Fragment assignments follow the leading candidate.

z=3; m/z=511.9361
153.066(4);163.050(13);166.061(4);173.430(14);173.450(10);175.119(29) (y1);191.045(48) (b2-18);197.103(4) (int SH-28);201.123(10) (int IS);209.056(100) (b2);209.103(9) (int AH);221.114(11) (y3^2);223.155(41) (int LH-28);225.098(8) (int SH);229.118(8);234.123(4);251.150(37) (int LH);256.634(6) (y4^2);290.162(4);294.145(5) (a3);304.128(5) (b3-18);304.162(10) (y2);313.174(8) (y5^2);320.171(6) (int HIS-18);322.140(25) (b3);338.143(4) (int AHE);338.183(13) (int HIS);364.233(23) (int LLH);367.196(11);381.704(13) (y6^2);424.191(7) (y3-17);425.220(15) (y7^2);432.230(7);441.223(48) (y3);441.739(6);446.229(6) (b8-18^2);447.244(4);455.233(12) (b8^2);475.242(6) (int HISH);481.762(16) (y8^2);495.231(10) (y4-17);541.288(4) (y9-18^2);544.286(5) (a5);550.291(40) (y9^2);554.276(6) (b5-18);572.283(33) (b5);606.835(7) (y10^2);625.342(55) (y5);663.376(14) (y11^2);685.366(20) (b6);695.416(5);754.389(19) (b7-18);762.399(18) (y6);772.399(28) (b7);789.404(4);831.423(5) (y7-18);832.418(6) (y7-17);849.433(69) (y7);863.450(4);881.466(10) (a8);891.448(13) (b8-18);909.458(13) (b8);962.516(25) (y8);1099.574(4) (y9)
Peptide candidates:
- EGLLHISHIAHER and a sodium ion in place of a proton (+21.982 Da), position not fixed by the fragments, 0.90
Organism: Clostridioides difficile

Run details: The sample originates from Clostridioides difficile 630. Conditions of this sample: strain: 630; material: cell lysate; extract: RNA-bait pull-down eluate (streptavidin beads). The protease used was trypsin. MS/MS on Orbitrap Fusion, fragmentation by HCD.